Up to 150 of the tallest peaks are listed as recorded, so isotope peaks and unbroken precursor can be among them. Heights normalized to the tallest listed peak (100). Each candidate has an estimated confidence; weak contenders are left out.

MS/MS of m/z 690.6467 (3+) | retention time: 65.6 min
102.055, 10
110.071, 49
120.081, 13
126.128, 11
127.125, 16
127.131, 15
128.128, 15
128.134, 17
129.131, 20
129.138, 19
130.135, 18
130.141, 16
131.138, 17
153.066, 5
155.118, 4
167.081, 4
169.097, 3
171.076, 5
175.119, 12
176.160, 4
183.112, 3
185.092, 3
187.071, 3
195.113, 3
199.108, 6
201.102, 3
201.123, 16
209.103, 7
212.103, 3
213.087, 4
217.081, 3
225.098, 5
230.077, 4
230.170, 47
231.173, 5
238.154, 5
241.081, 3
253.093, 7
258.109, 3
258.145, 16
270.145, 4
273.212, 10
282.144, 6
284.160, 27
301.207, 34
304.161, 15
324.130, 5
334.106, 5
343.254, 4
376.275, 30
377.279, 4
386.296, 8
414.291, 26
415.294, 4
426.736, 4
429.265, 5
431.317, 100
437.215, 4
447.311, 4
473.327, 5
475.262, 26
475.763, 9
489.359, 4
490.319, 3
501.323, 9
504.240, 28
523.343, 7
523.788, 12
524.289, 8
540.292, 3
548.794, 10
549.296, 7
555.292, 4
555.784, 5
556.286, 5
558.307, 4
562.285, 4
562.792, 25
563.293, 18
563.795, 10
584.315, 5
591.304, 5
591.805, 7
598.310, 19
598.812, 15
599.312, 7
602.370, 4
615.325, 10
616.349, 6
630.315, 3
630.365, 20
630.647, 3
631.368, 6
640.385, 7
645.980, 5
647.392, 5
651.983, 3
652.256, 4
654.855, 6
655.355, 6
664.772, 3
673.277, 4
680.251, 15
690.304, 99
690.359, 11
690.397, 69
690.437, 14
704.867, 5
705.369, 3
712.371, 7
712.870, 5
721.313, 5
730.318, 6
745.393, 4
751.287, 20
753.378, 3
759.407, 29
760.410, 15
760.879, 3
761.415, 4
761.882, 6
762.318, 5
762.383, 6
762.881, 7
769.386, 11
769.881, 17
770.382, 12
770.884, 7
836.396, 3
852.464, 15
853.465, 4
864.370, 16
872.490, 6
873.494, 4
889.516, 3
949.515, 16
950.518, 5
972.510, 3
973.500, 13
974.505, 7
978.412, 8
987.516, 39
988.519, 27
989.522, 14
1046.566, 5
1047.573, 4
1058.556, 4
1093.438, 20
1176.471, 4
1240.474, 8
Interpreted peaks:
mz,ion
102.055,imm. E
110.071,imm. H
126.128,reporter ion
127.125,reporter ion
127.131,reporter ion
128.128,reporter ion
128.134,reporter ion
129.131,reporter ion
129.138,reporter ion
130.135,reporter ion
130.141,reporter ion
131.138,reporter ion
201.123,y2-H3PO4
230.170,intact tag
231.173,intact tag 13C
273.212,a1
301.207,b1
386.296,a2
414.291,b2
415.294,b2 13C
473.327,a3
501.323,b3
555.784,b8²⁺
556.286,b8²⁺ 13C
591.304,b9²⁺
591.805,b9²⁺ 13C
616.349,b4
704.867,b11²⁺
705.369,b11²⁺ 13C
745.393,b5
753.378,b12-H2O²⁺
973.500,b7
974.505,b7 13C
Proposed peptides:
1. [TMT6plex]-AISDELDHALNDM[Oxidation]TS[Phospho]I (confidence 0.85)
2. [TMT6plex]-AISDELDHALNDM[Oxidation]T[Phospho]SI (confidence 0.10)
The doubt is over which residue is modified.
Modifications: a TMT 6/10/11-plex tag on the N-terminus, oxidation on M13 and phosphorylation on S15 | Formula: C80[13C]4H138N20[15N]O35PS | Share of listed intensity explained: 27% | Bond coverage: 9 of 15 | Protein's organism: Mus musculus | Neutral mass: 2068.918 Da | Order not fixed by the main ion series: L6-D7, L10-N11, D12-I16

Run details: Sample from Mus musculus. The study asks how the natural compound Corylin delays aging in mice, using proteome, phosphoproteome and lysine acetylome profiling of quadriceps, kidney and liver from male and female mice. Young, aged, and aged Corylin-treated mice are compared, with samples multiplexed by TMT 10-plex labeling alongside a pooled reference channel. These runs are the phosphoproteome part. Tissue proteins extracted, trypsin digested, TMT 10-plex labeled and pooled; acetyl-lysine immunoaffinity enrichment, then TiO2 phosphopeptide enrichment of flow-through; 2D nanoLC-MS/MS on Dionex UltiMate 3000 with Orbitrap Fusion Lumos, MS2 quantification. Experimental condition: strain: C57BL/6J; material: quadriceps muscle; extract: TiO2 phosphopeptide enrichment (acetyl-lysine flow-through); sex: female; mixed groups: young, aged, aged + Corylin, pooled reference. Proteins were cut into peptides with trypsin. Measured on Orbitrap Fusion Lumos.